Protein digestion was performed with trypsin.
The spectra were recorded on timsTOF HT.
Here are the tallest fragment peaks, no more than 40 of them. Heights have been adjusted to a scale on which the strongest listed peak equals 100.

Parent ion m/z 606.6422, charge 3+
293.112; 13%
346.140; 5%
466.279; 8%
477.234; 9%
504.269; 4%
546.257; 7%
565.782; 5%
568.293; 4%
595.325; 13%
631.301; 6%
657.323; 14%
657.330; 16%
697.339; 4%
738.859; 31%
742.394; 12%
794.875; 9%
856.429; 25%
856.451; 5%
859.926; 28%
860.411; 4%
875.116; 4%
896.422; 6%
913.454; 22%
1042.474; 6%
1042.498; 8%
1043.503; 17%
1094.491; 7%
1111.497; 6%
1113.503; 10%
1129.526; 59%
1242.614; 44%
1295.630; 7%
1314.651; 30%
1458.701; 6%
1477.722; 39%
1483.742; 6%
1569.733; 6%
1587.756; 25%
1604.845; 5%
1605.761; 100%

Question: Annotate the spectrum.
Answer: y(13) = 1605.76, y(9) = 1129.53, y(10) = 1242.61, y(12)²⁺ = 738.86, y(14)²⁺ = 859.93, y(13)-H2O = 1587.76, y(6) = 856.43, y(7) = 913.45, y(11)²⁺ = 657.33, internal EY = 293.11, y(4) = 595.33, y(5) = 742.39, y(13)-NH3²⁺ = 794.88, internal LEYA = 477.23, y(8) = 1042.50, y(3) = 466.28, y(11)-H2O = 1295.63, y(7)-NH3 = 896.42, y(12)-H2O = 1458.70

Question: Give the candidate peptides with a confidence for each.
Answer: VLEYALSEGNFEYRK, probability 99%

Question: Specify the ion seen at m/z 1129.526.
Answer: Identity of m/z 1129.526: y(9) - the last 9 residues (SEGNFEYRK), charge 1+.

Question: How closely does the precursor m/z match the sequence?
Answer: Error +2.9 ppm vs. calculated m/z 606.6405.